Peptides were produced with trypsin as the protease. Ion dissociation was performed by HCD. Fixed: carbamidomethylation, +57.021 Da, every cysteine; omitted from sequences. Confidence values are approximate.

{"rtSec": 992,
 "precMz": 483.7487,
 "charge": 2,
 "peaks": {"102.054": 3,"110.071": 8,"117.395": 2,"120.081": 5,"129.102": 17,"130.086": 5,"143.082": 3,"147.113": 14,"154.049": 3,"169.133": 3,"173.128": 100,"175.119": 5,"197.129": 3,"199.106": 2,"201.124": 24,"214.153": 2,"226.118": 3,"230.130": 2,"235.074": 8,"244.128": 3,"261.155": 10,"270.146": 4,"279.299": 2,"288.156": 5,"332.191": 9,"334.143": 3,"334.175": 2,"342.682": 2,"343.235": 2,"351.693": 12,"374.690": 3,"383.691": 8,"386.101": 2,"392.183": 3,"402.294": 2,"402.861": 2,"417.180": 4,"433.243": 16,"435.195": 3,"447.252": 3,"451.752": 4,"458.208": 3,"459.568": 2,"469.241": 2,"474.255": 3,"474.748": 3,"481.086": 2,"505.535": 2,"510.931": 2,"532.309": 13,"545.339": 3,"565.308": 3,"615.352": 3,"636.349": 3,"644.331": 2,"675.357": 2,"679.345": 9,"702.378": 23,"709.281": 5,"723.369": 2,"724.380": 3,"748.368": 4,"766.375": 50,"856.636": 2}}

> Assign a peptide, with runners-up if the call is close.
SLSM(ox)VTANK, 99%

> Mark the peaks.
y1-H2O+	129.102
y1-NH3+	130.086
y1+	147.113
a2+	173.128
b2+	201.124
internal SM(ox)	235.074
y2-NH3+	244.128
y2+	261.155
b3-H2O+	270.146
b3+	288.156
y3+	332.191
internal SM(ox)V	334.143
y7-CH4SO++	351.693
y7-H2O++	374.690
y7++	383.691
b4-H2O+	417.180
y4+	433.243
b4+	435.195
precursor-CH4SO++	451.752
precursor-H2O++	474.748
y5+	532.309
y6+	679.345
y7-CH4SO+	702.378
y7-H2O+	748.368
y7+	766.375

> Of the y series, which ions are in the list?
y1, y2, y3, y4, y5, y6 and y7.

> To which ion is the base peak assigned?
The ion a2+ accounts for m/z 173.128: the first 2 residues (SL), charge 1+, minus CO.

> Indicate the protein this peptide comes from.
Protein HID1 (HID1, Q8IV36), residues 497 to 505.